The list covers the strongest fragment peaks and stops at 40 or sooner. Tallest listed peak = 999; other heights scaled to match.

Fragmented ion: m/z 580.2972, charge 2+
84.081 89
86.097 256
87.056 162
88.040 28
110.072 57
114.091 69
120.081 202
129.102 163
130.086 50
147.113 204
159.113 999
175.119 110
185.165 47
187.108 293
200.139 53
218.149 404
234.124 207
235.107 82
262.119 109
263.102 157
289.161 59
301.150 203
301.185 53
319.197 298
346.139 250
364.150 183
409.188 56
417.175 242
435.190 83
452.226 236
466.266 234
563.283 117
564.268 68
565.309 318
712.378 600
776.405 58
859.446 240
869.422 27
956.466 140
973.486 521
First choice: SVNFFLYNR
Probability: 0.99
Modifications: none; Chemical formula: C55H78N14O14; Intensity explained: 61%; Neutral mass: 1158.580 Da; Residues the ladder does not order: S1-V2
Matched peaks:
- 86.097: imm L/I
- 87.056: imm N
- 120.081: imm F
- 159.113: a2
- 175.119: y1
- 187.108: b2
- 234.124: int NF-CO
- 262.119: int NF
- 289.161: y2
- 301.150: b3
- 409.188: int NFF
- 452.226: y3
- 565.309: y4
- 712.378: y5
- 859.446: y6
- 956.466: y7-NH3
- 973.486: y7

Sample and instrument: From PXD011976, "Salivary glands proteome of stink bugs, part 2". Species of origin: Nezara viridula. Digestion enzyme: trypsin. Acquired on Q Exactive Plus.